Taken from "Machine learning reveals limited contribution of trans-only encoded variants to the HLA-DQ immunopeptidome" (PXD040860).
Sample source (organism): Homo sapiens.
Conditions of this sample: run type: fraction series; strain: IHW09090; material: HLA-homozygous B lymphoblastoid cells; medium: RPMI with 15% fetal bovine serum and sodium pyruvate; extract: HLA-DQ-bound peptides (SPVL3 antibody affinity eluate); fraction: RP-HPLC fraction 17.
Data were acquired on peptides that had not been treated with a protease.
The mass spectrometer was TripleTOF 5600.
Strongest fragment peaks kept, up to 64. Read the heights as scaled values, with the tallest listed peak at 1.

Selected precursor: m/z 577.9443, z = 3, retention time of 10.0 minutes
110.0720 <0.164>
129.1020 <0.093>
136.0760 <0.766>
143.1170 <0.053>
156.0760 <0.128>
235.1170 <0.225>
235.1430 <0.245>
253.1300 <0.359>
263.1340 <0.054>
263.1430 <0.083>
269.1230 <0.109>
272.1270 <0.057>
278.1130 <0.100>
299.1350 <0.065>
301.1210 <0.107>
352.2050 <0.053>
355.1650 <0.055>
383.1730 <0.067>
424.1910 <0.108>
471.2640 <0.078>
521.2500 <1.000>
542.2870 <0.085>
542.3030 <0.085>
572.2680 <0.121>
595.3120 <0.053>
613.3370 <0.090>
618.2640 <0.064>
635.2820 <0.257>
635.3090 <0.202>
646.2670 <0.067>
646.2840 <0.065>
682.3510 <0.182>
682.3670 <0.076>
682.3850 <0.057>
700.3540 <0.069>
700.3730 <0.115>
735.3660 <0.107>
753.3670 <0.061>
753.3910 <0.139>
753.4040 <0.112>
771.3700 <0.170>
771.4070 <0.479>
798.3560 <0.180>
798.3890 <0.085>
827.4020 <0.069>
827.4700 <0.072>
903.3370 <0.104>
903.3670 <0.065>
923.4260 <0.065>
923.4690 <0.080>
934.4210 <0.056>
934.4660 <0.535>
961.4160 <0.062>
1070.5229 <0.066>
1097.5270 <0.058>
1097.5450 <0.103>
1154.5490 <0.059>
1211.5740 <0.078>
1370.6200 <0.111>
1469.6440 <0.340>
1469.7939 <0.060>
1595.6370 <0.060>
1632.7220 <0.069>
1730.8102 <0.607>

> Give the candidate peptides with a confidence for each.
KAAEAAASAYYNPGNPH
Reliability: 99%

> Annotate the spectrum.
521.25 -> y5 | 136.08 -> Y immonium | 934.47 -> b10 | 771.41 -> b9 | 253.13 -> y2 | 635.28 -> y6 | 235.12 -> y2-H2O | 682.35 -> b8-H2O | 798.36 -> y7 | 110.07 -> H immonium | 753.39 -> b9-H2O | 156.08 -> y1 | 572.27 -> precursor-NH3+++ | 269.12 -> internal NPG | 424.19 -> y4 | 278.11 -> internal YN | 613.34 -> b7 | 542.29 -> b6 | 1211.57 -> b12 | 471.26 -> b5 | 700.35 -> b8 | 618.26 -> y6-NH3 | 961.42 -> y8 | 1097.53 -> b11 | 272.13 -> internal AAE | 263.13 -> b6-NH3++ | 595.31 -> b7-H2O

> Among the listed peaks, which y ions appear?
y1, y2, y4, y5, y6, y7 and y8.